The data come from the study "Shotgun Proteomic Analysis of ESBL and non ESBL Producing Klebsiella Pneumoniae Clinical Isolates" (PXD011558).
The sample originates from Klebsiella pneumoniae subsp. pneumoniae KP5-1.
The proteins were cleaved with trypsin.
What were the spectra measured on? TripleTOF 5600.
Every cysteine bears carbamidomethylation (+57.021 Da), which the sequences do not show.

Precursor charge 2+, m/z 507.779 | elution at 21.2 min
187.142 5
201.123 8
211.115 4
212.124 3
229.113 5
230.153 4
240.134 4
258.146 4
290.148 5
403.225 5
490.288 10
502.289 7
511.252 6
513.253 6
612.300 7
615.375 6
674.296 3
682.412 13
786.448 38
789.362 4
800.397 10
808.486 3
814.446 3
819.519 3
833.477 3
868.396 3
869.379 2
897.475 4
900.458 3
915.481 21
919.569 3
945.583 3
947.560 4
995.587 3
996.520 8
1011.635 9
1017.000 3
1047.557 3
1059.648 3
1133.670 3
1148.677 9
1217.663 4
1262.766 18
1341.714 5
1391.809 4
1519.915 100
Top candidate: VEGNLVIDR
Assignment confidence: very strong, 99%
Modified residues: none
Calculated monoisotopic mass: 1013.5506 Da
Matched intensity: 30%
Bond coverage: 6 of 8
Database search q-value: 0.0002
Fragment matches:
290.15	y2
403.23	y3
502.29	y4
615.38	y5
786.45	y7
915.48	y8
229.11	b2
513.25	b5
897.48	y8-H2O
211.12	b2-H2O
201.12	a2
258.15	a3